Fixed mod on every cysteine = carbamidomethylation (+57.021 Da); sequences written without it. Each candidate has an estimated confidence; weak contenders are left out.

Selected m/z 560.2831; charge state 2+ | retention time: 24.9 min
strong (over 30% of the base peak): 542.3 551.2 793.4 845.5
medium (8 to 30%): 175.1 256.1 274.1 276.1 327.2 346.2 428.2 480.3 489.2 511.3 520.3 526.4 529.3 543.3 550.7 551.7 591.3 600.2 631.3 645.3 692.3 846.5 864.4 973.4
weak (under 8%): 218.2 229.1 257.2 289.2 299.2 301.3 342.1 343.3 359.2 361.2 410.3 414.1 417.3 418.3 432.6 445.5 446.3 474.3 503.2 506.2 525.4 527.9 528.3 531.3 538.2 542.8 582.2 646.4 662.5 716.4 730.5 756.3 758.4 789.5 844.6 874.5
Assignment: AAIATTADETR
Conf.: 99%
PTMs: none; Matched intensity: 47%; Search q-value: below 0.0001; Organism: Prymnesium parvum; Measured neutral mass: 1118.552 Da; Order taken from the database: D8-E9
Marked peaks: 175.1 [y(1)], 256.1 [b(3)], 276.1 [y(2)], 299.2 [a(4)], 327.2 [b(4)], 410.3 [b(5)-H2O], 428.2 [b(5)], 480.3 [y(9)-H2O 2+], 489.2 [y(9) 2+], 503.2 [y(4)-NH3], 511.3 [b(6)-H2O], 520.3 [y(4)], 529.3 [b(6)], 551.2 [p-H2O 2+], 582.2 [b(7)-H2O], 591.3 [y(5)], 600.2 [b(7)], 692.3 [y(6)], 793.4 [y(7)], 864.4 [y(8)]

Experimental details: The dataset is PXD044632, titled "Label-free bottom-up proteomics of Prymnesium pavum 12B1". Sample species: Prymnesium parvum. Sample conditions: strain: 12B1; material: lyophilized cell pellet; extract: tryptic peptides (urea/SDS lysate). Proteins were subjected to digestion with trypsin. Measured on Orbitrap Fusion (CID). Fragment tolerance: 0.5 m/z.